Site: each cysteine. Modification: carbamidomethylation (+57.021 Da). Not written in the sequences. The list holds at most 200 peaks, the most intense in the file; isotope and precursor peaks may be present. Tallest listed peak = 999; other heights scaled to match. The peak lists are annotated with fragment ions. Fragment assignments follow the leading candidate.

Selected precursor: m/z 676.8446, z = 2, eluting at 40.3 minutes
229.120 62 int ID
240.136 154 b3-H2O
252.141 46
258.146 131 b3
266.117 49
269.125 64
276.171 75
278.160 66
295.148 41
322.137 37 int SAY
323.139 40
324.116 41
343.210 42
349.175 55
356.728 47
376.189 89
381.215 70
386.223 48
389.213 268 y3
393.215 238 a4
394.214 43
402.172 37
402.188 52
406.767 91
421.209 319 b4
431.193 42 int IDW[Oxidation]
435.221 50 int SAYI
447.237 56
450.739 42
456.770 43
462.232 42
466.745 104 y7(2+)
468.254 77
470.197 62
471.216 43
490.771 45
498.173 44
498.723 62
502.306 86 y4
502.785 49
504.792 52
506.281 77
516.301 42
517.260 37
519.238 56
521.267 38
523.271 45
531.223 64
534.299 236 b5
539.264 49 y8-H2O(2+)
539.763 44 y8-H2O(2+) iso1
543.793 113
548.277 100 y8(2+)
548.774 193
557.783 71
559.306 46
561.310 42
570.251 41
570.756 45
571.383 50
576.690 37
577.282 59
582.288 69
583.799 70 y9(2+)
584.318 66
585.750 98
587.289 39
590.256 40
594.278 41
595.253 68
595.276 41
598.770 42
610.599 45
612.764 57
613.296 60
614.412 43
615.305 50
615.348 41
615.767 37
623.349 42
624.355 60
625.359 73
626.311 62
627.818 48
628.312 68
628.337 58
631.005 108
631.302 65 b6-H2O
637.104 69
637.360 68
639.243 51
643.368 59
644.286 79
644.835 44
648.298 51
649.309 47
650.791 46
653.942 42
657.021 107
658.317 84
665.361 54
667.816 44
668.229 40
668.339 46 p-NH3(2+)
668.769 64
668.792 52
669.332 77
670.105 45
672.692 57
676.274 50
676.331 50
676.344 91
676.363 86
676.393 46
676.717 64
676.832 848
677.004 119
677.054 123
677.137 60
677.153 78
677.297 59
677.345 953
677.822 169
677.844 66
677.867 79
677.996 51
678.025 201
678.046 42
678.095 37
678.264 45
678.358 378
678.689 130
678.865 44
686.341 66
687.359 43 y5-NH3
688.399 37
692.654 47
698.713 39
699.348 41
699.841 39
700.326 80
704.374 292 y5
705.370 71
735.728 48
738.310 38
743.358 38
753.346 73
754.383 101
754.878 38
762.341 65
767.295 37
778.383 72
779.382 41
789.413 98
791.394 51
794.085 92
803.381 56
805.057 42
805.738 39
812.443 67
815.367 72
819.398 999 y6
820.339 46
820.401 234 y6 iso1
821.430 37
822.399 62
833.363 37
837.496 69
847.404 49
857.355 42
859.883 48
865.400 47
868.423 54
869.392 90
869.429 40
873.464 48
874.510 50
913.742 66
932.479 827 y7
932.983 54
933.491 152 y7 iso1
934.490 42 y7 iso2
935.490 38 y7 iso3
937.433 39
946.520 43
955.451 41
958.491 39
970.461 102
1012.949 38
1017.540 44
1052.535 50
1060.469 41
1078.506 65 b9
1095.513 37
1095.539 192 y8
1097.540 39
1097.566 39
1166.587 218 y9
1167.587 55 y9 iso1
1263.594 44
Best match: VSAYIDW[Oxidation]INQK
Certainty: 0.90
PTMs: oxidation on W7; Elemental formula: C62H93N15O19; Theoretical neutral mass: 1351.6772 Da; Backbone bonds with an ion: 8 of 10; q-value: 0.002; Residues whose order the peaks leave open: V1-S2, Q10-K11

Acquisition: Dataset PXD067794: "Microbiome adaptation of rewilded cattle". The sample was sourced from Bos taurus. The study examines the gut microbiome of a herd of rewilded cattle foraging on forest plants, grasses and seaweeds, using metagenomics, metaproteomics and plant DNA sequencing. Faecal samples from one collection period were analysed by metaproteomics to see which forages are digested and how microbial functions look. Sample details: material: feces; setting: rewilded free-ranging herd, forest and coastal foraging; extract: microbial cell protein, in-gel tryptic digest. Enzymatic digestion was performed using trypsin. Tandem mass spectra were obtained on timsTOF Pro.